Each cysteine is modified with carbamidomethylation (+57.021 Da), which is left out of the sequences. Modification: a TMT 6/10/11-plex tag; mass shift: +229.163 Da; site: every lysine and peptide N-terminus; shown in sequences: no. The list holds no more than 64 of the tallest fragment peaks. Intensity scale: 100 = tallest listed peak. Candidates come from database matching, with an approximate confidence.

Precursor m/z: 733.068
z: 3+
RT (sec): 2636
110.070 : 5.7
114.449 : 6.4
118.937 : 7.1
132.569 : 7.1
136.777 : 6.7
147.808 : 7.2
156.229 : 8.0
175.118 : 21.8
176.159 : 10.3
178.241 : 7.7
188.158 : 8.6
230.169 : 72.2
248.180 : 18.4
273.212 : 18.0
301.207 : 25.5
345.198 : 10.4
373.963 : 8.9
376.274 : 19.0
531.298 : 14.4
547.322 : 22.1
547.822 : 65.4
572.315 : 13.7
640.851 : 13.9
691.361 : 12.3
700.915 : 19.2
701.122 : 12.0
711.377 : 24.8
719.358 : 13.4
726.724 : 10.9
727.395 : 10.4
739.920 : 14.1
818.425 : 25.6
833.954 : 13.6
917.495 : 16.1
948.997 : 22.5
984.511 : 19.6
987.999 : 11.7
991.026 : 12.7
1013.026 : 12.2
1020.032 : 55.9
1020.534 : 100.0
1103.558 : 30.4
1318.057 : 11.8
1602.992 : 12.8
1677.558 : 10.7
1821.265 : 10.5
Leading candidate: ATEGMVVADKNCSK (0.99)
Theoretical neutral mass: 2196.1851 Da; Matched intensity: 44%; Protein: Proteasome subunit beta (PSMB7, A0ABI7Z089); Position in protein: 63-76; Protein's organism: Felis catus; Observed mass: 2196.182 Da; Residues whose order the peaks leave open: T2-E3, G4-M5, A8-D9, K10-S13
Assigned peaks: 230.169 = tag ion, 547.822 = y5++, 1103.558 = b9, 818.425 = b6, 301.207 = b1, 948.997 = y13++, 376.274 = y1, 273.212 = a1, 917.495 = b7, 531.298 = b3, 739.920 = y9++, 640.851 = y7++, 833.954 = y11++, 719.358 = b5, 691.361 = a5, 727.395 = p-NH3+++

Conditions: Sample source (organism): Felis catus. Recorded for this sample: material: kidney cortex. Digested with trypsin. The peptides were measured on Orbitrap Fusion Lumos.